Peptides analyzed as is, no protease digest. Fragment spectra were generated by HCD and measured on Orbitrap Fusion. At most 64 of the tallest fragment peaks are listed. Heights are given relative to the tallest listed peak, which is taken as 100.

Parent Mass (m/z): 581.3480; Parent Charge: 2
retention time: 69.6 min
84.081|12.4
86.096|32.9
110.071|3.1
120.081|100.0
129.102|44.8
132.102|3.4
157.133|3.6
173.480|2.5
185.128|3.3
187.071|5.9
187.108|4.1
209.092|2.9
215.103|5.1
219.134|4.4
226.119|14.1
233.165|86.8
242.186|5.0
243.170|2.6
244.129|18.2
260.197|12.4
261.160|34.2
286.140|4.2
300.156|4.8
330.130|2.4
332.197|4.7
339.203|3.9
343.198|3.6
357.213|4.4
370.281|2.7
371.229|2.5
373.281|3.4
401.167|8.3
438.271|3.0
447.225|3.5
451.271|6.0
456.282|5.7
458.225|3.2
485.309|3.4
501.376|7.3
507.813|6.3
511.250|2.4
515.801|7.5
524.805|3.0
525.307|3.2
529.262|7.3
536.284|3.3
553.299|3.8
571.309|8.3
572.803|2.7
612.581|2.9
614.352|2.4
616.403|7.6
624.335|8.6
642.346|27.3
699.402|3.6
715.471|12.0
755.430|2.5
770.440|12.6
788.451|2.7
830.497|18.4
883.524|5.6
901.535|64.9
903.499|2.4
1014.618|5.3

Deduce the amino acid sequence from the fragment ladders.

The precursor appears at m/z 581.3480 with charge 2+; its neutral mass is 1160.681 Da.

y ions: C-terminus first, starting mass water plus a proton (19.018):
y1 132.102: +113.084 = L/I
y2 260.197: +128.095 = K
y3 373.281: +113.084 = L/I
y4 501.376: +128.095 = K
y5 616.403: +115.027 = D
y6 715.471: +99.068 = V
y7 830.497: +115.026 = D
y8 901.535: +71.038 = A
y9 1014.618: +113.083 = L/I
Last y ion to whole peptide (MH+): 147.07 = F

Reading from the N-terminal end, the b series starts at a proton (1.007):
b2 261.160: +260.153 = perhaps F + L/I (order unknown)
b3 332.197: +71.037 = A
b4 447.225: +115.028 = D

The match is FLADVDKLKL (calculated mass 1160.681 Da). The masses do not tell L from I, so that choice is not read from the ladders.

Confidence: 99%
Fragment assignments: 132.102 = y1 +L | 260.197 = y2 +K | 373.281 = y3 +L | 501.376 = y4 +K | 616.403 = y5 +D | 715.471 = y6 +V | 830.497 = y7 +D | 901.535 = y8 +A | 451.271 = y8 2+ | 1014.618 = y9 +L | 507.813 = y9 2+ | 261.160 = b2 +FL | 332.197 = b3 +A | 447.225 = b4 +D | 515.801 = b9 2+ | 242.186 = y2-H2O | 243.170 = y2-NH3 | 883.524 = y8-H2O | 233.165 = a2 | 157.133 = int. LA-CO | 185.128 = int. LA | 187.071 = int. AD | 187.108 = int. DV-CO | 215.103 = int. DV | 244.129 = int. DK | 286.140 = int. ADV | 300.156 = int. LAD | 330.130 = int. DVD | 343.198 = int. VDK | 357.213 = int. DKL | 370.281 = int. KLK | 401.167 = int. ADVD | 456.282 = int. VDKL | 458.225 = int. DVDK | 485.309 = int. DKLK | 84.081 = K-NH3 immonium | 86.096 = L/I immonium | 120.081 = F immonium